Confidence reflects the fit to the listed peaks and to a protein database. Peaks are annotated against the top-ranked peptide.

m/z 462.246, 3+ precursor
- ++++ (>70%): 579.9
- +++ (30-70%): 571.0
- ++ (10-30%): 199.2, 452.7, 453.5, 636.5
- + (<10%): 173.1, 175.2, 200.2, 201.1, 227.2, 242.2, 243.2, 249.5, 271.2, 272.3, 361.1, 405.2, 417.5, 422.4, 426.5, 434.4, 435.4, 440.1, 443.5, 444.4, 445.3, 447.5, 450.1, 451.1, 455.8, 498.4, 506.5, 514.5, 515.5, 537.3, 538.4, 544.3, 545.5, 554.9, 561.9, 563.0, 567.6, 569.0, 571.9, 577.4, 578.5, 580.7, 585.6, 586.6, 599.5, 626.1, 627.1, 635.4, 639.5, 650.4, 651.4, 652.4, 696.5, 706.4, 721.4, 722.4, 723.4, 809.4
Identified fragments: y11^2 at 579.9 | y11-18^2 at 571.0 | y12^2 at 636.5 | a2 at 199.2 | y10^2 at 515.5 | b2 at 227.2 | y9^2 at 422.4 | y4 at 434.4
Peptide call: LIEWHGTGGSLSK
Confidence: likely, 70%
Could also be: LLESFSGHELPR (long shot, 10%)

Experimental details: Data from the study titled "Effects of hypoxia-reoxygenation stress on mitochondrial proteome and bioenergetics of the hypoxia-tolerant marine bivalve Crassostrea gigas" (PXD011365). organism=Magallana gigas. Sample details: material: gill mitochondria; extract: phosphoprotein-enriched mitochondrial proteins. Proteolysis: trypsin. Fragment tolerance: 0.5 m/z.